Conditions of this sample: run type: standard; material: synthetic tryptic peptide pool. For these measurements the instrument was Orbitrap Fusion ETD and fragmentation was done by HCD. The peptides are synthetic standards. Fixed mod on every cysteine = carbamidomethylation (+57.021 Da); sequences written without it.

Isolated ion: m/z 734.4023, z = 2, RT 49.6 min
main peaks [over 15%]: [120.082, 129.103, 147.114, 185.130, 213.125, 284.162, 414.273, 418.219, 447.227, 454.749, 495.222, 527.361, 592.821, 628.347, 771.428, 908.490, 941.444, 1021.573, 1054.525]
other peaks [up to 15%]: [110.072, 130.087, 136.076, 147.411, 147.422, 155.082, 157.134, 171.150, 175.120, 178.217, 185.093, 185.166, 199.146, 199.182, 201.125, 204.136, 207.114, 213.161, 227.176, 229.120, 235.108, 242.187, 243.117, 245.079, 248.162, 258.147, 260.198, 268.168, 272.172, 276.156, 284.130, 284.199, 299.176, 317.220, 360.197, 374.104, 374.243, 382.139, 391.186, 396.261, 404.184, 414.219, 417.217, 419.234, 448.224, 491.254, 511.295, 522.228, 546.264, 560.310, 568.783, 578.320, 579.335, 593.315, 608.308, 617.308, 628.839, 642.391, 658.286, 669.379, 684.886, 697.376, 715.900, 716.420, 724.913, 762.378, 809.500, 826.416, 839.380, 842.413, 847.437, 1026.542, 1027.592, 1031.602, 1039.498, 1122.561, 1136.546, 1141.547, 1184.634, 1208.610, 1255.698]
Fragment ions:
  147.114 y1
  260.198 y2
  317.220 y3
  414.273 y4
  527.361 y5
  642.391 y6
  771.428 y7
  908.490 y8
  454.749 y8^2+
  1021.573 y9
  511.295 y9^2+
  1184.634 y10
  592.821 y10^2+
  628.347 y11^2+
  684.886 y12^2+
  213.125 b2
  284.162 b3
  447.227 b4
  560.310 b5
  697.376 b6
  826.416 b7
  941.444 b8
  1054.525 b9
  1208.610 b11
  129.103 y1-H2O
  130.087 y1-NH3
  242.187 y2-H2O
  396.261 y4-H2O
  185.130 a2
  419.234 a4
  669.379 a6
  1026.542 a9
  155.082 int(PG)
  201.125 int(DI-CO)
  207.114 int(AY-CO)
  229.120 int(DI)
  235.108 int(AY)
  245.079 int(ED)
  268.168 int(IPG)
  382.139 int(HED)
  414.219 int(YLH)
  495.222 int(LHED)
  110.072 immonium H
  136.076 immonium Y
  448.224 b4 iso1
  593.315 y10^2+ iso1
  628.839 y11^2+ iso1
Match: (ac)-GLAYLHEDIPGLK - 85%
Modifications: acetylation on the N-terminus
Molecular formula: C68H106N16O20
Calculated monoisotopic mass: 1466.7769 Da
Precursor mass error: +8.9 ppm
Share of listed intensity explained: 72%
Precursor neutral mass: 1466.790 Da
Order taken from the database: none